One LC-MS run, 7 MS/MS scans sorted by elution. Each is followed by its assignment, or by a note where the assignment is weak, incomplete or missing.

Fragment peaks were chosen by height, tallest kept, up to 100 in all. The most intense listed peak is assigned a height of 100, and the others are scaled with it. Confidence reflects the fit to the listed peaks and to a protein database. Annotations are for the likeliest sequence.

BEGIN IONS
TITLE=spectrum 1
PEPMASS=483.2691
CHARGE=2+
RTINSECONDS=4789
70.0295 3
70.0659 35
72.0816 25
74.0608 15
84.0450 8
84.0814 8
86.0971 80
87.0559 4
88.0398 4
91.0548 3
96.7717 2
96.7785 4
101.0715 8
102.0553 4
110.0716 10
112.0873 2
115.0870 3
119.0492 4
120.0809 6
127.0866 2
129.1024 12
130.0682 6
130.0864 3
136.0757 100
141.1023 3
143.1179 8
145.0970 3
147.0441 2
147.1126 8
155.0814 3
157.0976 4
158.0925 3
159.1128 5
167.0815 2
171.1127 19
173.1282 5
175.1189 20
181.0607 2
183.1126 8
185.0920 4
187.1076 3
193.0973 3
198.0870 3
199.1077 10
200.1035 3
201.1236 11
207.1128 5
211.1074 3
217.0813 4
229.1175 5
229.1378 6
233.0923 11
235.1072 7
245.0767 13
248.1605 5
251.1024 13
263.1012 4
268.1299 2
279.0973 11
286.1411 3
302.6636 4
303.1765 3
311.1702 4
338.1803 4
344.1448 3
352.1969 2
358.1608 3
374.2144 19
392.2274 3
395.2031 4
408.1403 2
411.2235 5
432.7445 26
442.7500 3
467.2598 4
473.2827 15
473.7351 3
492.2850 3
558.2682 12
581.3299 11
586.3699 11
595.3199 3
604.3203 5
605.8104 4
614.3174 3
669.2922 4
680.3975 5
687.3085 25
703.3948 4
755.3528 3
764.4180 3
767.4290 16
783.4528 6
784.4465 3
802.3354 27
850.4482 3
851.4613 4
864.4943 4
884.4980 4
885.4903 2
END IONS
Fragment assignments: y1 +K = 147.1126; y2 +T = 248.1605; y3 +Y = 411.2235; y5 +VA = 581.3299; y6 +V = 680.3975; y7 +S = 767.4290; y8++ +P = 432.7445; b2 +TP = 199.1077; b3 +S = 286.1411; y1-H2O = 129.1024; y1-NH3 = 130.0864; b3-H2O = 268.1299; a1 = 74.0608; a2 = 171.1127; immonium P = 70.0659; immonium V = 72.0816; immonium K-NH3 = 84.0814; immonium Y = 136.0757
Rank 1: TPSVVAYTK - fairly high, 95%
Modifications: none; Molecular formula: C44H72N10O14; Theoretical neutral mass: 964.5229 Da; Intensity explained: 37%; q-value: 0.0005; Neutral mass: 964.524 Da; Residues the ladder does not order: V5-A6

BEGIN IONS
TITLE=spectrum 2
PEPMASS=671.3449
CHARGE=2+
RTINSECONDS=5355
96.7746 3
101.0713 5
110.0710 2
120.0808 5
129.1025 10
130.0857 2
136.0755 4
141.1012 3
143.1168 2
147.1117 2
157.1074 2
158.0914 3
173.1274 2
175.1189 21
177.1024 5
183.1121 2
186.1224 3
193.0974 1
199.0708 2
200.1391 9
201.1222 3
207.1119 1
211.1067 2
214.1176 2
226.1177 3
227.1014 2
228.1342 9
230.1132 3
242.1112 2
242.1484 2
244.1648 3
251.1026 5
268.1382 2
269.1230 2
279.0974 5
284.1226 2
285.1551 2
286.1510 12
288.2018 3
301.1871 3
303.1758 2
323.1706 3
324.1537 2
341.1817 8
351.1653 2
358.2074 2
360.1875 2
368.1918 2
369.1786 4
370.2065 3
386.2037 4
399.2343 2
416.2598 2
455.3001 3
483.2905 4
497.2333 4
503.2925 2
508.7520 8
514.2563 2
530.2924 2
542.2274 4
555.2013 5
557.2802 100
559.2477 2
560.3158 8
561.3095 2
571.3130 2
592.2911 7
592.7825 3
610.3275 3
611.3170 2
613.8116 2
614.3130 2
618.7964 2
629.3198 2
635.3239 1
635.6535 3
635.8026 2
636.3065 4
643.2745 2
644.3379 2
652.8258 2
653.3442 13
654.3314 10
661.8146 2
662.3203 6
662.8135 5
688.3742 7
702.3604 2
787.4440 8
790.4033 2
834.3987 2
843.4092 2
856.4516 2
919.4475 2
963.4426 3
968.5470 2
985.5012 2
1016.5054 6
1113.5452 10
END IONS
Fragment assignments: y1 +R = 175.1189; y7 = 790.4033; y8 +E = 919.4475; y9 +P = 1016.5054; y9++ = 508.7520; y10 +P = 1113.5452; y10++ = 557.2802; b2 +LN = 228.1342; y1-H2O = 157.1074; y1-NH3 = 158.0914; y2-H2O = 286.1510; b2-NH3 = 211.1067; a2 = 200.1391; p-NH3++ = 662.3203; internal SL-CO = 173.1274; internal SL-H2O = 183.1121; internal SL = 201.1222; internal PE = 227.1014; internal PEG = 284.1226; internal PPE = 324.1537; internal GQSL = 386.2037; immonium Q = 101.0713
Rank 1: LNPPEGQSLTER selected as M+1 - high, 99%
Modifications: none; Molecular formula: C56H93N17O21; Theoretical neutral mass: 1339.6732 Da; Intensity explained: 46%; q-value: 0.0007; Neutral mass: 1340.675 Da (M+1 peak); Residues the ladder does not order: L1-N2, G6-E11

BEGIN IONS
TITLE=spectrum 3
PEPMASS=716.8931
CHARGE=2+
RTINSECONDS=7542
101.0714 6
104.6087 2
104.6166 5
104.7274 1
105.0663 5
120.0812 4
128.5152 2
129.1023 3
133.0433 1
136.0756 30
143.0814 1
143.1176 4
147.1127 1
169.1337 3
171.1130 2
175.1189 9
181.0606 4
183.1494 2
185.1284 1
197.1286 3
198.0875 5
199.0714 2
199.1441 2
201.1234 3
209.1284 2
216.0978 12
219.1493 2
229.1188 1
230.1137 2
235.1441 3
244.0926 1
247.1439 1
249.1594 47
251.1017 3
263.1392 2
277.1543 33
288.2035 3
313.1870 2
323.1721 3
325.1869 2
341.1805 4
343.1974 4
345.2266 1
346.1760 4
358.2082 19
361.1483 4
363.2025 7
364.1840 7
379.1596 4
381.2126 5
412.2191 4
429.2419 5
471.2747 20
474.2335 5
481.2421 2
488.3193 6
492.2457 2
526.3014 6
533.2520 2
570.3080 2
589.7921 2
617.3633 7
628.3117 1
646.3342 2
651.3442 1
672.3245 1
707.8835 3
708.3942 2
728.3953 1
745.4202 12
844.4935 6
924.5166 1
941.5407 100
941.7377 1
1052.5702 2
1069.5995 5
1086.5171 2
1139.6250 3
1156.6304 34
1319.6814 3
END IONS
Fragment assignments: y1 +R = 175.1189; y2 +I = 288.2035; y4 +SL = 488.3193; y5 +E = 617.3633; y6 +Q = 745.4202; y7 +V = 844.4935; y8 +P = 941.5407; y8++ = 471.2747; y9 +Q = 1069.5995; y10 +S = 1156.6304; b2 +IY = 277.1543; b3 +S = 364.1840; b4 +Q = 492.2457; y6-NH3 = 728.3953; y8-NH3 = 924.5166; y9-NH3 = 1052.5702; y9-H2O++ = 526.3014; y10-NH3++ = 570.3080; y11-H2O++ = 651.3442; b3-H2O = 346.1760; b4-H2O = 474.2335; a2 = 249.1594; p-H2O++ = 707.8835; internal PV-CO = 169.1337; internal PV = 197.1286; internal SQ-H2O = 198.0875; internal SL = 201.1234; internal SQ = 216.0978; internal YS = 251.1017; internal QPV = 325.1869; internal YSQ-H2O = 361.1483; internal YSQ = 379.1596; internal SQPV = 412.2191; immonium Q = 101.0714; immonium Y = 136.0756
Rank 1: IYSQPVQESLIR - high, 99%
Modifications: none; Molecular formula: C64H105N17O20; Theoretical neutral mass: 1431.7722 Da; Intensity explained: 76%; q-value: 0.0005; Neutral mass: 1431.772 Da; Residues the ladder does not order: I1-Y2, S9-L10

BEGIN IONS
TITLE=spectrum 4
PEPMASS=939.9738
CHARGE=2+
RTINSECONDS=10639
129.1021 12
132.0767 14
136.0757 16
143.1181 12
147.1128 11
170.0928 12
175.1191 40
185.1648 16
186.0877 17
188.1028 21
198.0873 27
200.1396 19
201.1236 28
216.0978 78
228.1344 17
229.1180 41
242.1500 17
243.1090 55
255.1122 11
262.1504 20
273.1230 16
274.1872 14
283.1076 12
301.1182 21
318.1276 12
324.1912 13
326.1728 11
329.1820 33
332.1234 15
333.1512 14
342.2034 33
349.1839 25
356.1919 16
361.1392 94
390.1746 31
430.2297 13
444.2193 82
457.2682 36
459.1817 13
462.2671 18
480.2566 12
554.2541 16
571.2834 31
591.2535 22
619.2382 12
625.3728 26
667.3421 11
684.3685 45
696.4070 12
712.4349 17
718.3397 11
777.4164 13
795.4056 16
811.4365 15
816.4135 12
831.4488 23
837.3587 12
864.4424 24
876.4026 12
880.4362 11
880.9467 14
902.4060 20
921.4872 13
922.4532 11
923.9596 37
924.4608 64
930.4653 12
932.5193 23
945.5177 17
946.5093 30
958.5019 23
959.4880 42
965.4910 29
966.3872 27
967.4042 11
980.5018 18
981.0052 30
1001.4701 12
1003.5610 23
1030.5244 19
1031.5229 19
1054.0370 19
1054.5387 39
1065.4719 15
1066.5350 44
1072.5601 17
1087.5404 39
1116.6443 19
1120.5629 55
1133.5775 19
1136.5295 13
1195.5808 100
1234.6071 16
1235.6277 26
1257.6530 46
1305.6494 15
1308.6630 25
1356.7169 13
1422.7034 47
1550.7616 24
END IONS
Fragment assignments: y1 +R = 175.1191; y2 +S = 262.1504; y3 +S = 349.1839; y4 +L = 462.2671; y7 +SEV = 777.4164; y8 +S = 864.4424; y9 +T = 965.4910; y10 +T = 1066.5350; y11 +E = 1195.5808; y12 +I = 1308.6630; y13 +N = 1422.7034; y14 +Q = 1550.7616; b2 +(cam)-SA = 216.0978; b3 +I = 329.1820; b5 +QN = 571.2834; b6 +I = 684.3685; b2-H2O = 198.0873; b5-NH3 = 554.2541; b6-NH3 = 667.3421; b7-H2O = 795.4056; a2 = 188.1028; internal EVL-H2O = 324.1912; internal EVL = 342.2034; internal IQN = 356.1919
Rank 1: (cam)-SAIQNIETTSSEVLSSR - low, 45%
Neutral mass: 1877.933 Da

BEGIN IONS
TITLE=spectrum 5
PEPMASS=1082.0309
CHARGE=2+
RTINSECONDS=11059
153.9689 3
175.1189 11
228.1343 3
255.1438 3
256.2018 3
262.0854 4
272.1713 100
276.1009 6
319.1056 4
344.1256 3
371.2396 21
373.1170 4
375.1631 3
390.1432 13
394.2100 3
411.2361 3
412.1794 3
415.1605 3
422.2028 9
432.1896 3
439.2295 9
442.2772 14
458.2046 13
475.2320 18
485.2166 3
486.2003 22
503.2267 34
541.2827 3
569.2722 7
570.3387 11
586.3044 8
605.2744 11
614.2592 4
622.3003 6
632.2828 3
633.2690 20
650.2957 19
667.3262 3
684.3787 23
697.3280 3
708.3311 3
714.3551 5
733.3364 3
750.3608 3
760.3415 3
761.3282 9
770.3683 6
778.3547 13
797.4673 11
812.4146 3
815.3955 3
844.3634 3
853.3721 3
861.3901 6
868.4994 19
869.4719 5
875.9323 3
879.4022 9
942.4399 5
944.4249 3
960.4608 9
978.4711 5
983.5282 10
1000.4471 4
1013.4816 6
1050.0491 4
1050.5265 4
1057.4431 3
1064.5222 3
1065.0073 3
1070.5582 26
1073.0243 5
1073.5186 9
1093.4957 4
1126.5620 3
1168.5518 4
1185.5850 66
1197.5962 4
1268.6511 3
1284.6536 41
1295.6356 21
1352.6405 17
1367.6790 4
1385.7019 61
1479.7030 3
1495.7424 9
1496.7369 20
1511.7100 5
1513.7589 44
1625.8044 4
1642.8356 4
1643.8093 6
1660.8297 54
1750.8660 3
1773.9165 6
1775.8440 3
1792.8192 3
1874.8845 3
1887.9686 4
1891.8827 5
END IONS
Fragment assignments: y1 +R = 175.1189; y2 +P = 272.1713; y3 +V = 371.2396; y4 +A = 442.2772; y5 +Q = 570.3387; y6 +N = 684.3787; y7 +L = 797.4673; y8 +A = 868.4994; y9 +D = 983.5282; y10 +S = 1070.5582; y11 +D = 1185.5850; y12 +V = 1284.6536; y13 +T = 1385.7019; y14 +Q = 1513.7589; y15 +F = 1660.8297; y16 +L = 1773.9165; y17 +N = 1887.9686; b3 +AGM(ox) = 276.1009; b4 +N = 390.1432; b5 +L = 503.2267; b6 +F = 650.2957; b7 +Q = 778.3547; b8 +T = 879.4022; b9 +V = 978.4711; b10 +D = 1093.4957; b17 = 1792.8192; b18 +V = 1891.8827; y2-NH3 = 255.1438; y11-NH3 = 1168.5518; y13-H2O = 1367.6790; y14-H2O = 1495.7424; y14-NH3 = 1496.7369; y15-NH3 = 1643.8093; b4-NH3 = 373.1170; b5-CH4SO = 439.2295; b5-H2O = 485.2166; b5-NH3 = 486.2003; b6-H2O = 632.2828; b6-NH3 = 633.2690; b7-CH4SO = 714.3551; b7-H2O = 760.3415; b7-NH3 = 761.3282; b8-H2O = 861.3901; b9-H2O = 960.4608; a5 = 475.2320; a6 = 622.3003; a7 = 750.3608; p-H2O++ = 1073.0243; p-NH3++ = 1073.5186; internal NL = 228.1343; internal M(ox)N = 262.0854; internal GM(ox)N = 319.1056; internal GM(ox)NL = 432.1896
Rank 1: AGM(ox)NLFQTVDSDALNQAVPR - high, 99%
Modifications: oxidation on M3; Molecular formula: C91H147N27O32S; Theoretical neutral mass: 2162.0426 Da; Intensity explained: 79%; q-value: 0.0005; Neutral mass: 2162.047 Da; Residues the ladder does not order: A1-M3

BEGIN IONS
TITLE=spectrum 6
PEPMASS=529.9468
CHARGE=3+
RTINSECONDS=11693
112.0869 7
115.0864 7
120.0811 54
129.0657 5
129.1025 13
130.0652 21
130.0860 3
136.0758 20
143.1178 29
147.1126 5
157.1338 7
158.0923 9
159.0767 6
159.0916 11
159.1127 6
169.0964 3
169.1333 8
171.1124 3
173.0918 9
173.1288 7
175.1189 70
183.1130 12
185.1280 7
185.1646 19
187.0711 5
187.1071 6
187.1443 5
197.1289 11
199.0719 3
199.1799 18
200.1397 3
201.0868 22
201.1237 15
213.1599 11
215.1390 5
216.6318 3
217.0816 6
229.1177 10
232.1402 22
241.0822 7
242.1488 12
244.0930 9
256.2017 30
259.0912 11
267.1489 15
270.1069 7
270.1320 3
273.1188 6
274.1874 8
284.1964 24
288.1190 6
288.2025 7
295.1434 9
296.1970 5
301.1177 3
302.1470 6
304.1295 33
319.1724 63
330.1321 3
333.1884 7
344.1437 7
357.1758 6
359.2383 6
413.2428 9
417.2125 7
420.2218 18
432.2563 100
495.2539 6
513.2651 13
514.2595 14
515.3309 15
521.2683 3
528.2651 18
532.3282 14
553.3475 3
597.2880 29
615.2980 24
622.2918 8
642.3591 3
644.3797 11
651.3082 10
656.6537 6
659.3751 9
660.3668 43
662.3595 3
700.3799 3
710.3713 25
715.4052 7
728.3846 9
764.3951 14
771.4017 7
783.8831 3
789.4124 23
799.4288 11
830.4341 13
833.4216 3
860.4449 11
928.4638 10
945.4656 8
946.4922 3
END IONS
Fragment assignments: y1 +R = 175.1189; y2 +G = 232.1402; y3 +S = 319.1724; y4 +L = 432.2563; y4++ = 216.6318; y6 +EV = 660.3668; y7 +E = 789.4124; y8 +A = 860.4449; b1 +(cam)-L = 171.1124; b2 +L = 284.1964; b3 +E = 413.2428; b4 +D = 528.2651; b5 +S = 615.2980; b6 +L = 728.3846; b8 +AE = 928.4638; y1-NH3 = 158.0923; y3-NH3 = 302.1470; y6-H2O = 642.3591; y7-H2O = 771.4017; b5-H2O = 597.2880; b6-H2O = 710.3713; a1 = 143.1178; a2 = 256.2017; internal LA-CO = 157.1338; internal AE-CO = 173.0918; internal SL-CO = 173.1288; internal SL-H2O = 183.1130; internal LA = 185.1280; internal VL-CO = 185.1646; internal AE = 201.0868; internal SL = 201.1237; internal VL = 213.1599; internal EV = 229.1177; internal EE-H2O = 241.0822; internal EE = 259.0912; internal AEE = 330.1321; immonium R-NH3 = 112.0869
Rank 1: (cam)-LLEDSLAEEVLSGR - fairly high, 90%
Modifications: carbamidomethylation on the N-terminus; Molecular formula: C67H114N18O26; Theoretical neutral mass: 1586.8152 Da; Intensity explained: 55%; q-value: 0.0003; Neutral mass: 1586.819 Da; Residues the ladder does not order: E9-V10

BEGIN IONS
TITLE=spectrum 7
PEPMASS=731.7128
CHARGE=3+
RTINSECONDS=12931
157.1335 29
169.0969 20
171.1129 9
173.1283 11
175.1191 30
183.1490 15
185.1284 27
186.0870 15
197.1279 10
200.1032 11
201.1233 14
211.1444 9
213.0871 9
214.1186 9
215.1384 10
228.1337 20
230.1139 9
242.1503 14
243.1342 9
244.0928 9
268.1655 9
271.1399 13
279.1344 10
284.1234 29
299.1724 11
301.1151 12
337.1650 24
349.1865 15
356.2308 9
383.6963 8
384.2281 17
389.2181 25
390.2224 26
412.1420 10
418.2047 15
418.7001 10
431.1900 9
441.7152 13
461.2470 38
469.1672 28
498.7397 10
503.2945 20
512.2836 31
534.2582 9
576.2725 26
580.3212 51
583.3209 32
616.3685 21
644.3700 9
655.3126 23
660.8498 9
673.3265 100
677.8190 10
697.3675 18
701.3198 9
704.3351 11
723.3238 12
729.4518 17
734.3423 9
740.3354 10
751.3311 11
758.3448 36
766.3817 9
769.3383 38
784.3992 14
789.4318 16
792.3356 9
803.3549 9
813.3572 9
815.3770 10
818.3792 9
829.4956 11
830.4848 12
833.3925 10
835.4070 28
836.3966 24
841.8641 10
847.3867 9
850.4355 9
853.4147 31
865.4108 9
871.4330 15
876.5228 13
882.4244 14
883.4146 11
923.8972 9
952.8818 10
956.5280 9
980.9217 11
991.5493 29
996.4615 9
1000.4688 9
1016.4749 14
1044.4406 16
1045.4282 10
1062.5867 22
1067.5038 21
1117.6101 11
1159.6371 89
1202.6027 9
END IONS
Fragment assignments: y5 = 616.3685; y6 +L = 729.4518; y7 +F = 876.5228; y8 +D = 991.5493; y9 +A = 1062.5867; y10 +P = 1159.6371; y10++ = 580.3212; b2 +(cam)-VG = 214.1186; b3 +G = 271.1399; b4 +I = 384.2281; b5 +Q = 512.2836; b6 +A = 583.3209; b7 +N = 697.3675; b8 +S = 784.3992; b9 +S = 871.4330; y3-H2O = 356.2308; b8-H2O = 766.3817; b9-H2O = 853.4147; b10-H2O = 1016.4749; internal GGI = 228.1337; internal PAD = 284.1234; internal GIQ = 299.1724
Rank 1: (cam)-VGGIQANSSYPADFLLENLK - medium, 75%
Neutral mass: 2192.117 Da

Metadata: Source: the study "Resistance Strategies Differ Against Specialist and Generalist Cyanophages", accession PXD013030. Sample details: organism: Synechococcus; treatment: cyanophage infection. Digestion enzyme: trypsin. Acquisition: HCD on Q Exactive.